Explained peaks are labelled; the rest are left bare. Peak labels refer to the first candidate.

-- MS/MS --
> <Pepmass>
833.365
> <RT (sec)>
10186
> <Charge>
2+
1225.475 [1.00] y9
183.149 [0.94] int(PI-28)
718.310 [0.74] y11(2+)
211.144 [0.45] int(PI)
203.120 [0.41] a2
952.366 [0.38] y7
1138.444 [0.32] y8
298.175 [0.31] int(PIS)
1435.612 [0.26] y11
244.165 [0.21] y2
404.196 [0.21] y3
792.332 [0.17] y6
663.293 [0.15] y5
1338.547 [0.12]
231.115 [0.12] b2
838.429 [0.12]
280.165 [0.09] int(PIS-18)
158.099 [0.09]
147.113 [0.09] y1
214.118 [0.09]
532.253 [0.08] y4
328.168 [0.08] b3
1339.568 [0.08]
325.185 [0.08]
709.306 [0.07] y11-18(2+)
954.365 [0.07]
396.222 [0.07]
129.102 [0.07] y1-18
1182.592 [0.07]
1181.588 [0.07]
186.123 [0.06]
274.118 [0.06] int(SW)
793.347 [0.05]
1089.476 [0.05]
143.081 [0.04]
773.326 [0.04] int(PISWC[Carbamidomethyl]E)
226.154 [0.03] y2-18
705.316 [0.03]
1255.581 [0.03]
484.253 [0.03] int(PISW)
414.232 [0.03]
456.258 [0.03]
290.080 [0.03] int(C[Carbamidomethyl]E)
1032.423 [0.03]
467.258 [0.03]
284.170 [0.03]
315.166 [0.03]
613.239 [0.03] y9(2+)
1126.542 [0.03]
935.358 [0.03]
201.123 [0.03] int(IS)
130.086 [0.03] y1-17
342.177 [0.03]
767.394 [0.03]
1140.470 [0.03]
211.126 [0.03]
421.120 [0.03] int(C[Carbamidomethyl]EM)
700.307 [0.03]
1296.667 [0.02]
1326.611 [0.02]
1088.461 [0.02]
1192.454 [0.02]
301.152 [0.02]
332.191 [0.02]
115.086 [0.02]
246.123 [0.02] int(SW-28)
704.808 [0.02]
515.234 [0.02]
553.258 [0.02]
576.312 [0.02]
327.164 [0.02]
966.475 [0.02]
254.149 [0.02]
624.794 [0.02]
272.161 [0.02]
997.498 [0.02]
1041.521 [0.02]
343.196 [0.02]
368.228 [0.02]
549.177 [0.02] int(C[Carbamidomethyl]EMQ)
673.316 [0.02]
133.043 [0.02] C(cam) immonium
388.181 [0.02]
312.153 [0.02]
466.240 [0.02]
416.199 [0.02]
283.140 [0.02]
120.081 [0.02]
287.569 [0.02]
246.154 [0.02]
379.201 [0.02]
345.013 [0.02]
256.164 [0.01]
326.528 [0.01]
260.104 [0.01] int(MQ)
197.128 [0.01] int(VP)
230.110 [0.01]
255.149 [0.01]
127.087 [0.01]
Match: MVPISWC[Carbamidomethyl]EMQC[Carbamidomethyl]PK (0.99)
Modifications: carbamidomethylation on C7 and carbamidomethylation on C11; Molecular formula: C71H112N18O20S4; Matched intensity: 75%; Backbone bonds with an ion: 11 of 12; Protein: Exosome complex component CSL4 (EXOSC1, Q9Y3B2); Residues: 164-176; Organism: Homo sapiens
Apparently also in the isolation window: AALC[Carbamidomethyl]HFC[Carbamidomethyl]IDMLNAK (2+), giving b2 143.081, b3 256.164, y3 332.191, y5 576.312, b9 1088.461

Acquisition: The specimen is from Homo sapiens. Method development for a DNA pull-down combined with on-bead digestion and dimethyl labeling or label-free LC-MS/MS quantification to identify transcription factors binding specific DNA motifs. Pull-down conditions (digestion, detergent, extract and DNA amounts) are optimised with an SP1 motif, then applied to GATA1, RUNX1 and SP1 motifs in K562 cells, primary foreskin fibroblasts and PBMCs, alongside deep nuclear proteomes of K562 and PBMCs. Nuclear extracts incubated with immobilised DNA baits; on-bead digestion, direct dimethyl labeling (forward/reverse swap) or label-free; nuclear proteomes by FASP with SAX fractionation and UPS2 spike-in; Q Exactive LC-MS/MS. Sample conditions: strain: K562; treatment: none (nuclear proteome); extract: nuclear extract, FASP digest; method: label-free, SAX fractionation; fraction: SAX pH 8. The peptide ions were fragmented by HCD.